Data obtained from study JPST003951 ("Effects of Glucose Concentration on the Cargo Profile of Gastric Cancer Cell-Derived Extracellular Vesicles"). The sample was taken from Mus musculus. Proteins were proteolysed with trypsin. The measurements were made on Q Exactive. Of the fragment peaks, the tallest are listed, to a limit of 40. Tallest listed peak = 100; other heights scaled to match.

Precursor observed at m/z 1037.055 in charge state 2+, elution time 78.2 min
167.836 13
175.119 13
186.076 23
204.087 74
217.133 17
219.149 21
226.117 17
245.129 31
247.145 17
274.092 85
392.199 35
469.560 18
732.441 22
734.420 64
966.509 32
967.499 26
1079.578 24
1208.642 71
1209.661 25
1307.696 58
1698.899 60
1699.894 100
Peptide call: VFQPFFVELTMPYSVIR 0.99
Theoretical neutral mass: 2072.0805 Da
Intensity explained: 63%
Bonds covered: 7 of 16
Protein's organism: Bos taurus
Observed mass: 2072.095 Da
Stretches of unproven order: V1-F2, P4-F6, V7-L9, P12-I16
What each peak is:
y1: 175.119
internal-PF-CO: 217.133
a2: 219.149
internal-QP: 226.117
internal-PF: 245.129
b2: 247.145
internal-PFF: 392.199
y6: 734.420
y8: 966.509
b10: 1208.642
y11: 1307.696
y14: 1698.899
y14 iso1: 1699.894